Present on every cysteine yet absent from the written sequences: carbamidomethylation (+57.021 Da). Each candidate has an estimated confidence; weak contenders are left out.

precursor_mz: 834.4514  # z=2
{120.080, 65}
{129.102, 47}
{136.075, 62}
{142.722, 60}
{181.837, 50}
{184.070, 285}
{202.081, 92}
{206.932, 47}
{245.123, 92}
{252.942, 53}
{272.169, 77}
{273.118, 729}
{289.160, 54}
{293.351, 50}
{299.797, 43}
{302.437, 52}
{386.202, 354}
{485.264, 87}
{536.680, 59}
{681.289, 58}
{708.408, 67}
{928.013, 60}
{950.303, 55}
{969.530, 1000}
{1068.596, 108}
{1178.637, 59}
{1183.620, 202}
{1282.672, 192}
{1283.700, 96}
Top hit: (+43.01)-TGAIVDVPVGEELLGR
Confidence: toss-up
Other possibilities: none
Observed mass: 1666.888 Da
Labelled peaks: 184.070 b2-18; 202.081 b2; 245.123 a3; 273.118 b3; 386.202 b4; 485.264 b5; 969.530 y9; 1068.596 y10; 1183.620 y11

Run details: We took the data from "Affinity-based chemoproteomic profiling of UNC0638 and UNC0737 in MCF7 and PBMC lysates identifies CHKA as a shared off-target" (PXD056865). Source organism: Homo sapiens. The sample: strain: peripheral blood mononuclear cells; material: whole cell lysate; extract: affinity pull-down on immobilised UNC0965 (biotinylated UNC0638). Peptides were produced with trypsin as the protease. Mass spectrometer: Q Exactive. Processing: isotope clusters collapsed and converted to charge 1; other peaks left as measured.